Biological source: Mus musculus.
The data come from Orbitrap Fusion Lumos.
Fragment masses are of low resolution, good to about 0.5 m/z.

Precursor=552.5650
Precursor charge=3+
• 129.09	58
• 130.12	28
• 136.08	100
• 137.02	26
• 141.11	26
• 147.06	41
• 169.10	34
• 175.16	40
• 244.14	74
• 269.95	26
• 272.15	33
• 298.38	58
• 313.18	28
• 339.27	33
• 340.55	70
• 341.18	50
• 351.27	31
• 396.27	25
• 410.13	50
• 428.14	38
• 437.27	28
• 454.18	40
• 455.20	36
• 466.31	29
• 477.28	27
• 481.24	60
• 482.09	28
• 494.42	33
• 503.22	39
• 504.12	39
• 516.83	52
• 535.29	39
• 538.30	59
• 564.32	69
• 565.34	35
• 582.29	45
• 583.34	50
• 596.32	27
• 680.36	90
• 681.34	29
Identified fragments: none
Proposed sequence: no confident match
Measured neutral mass: 1654.673 Da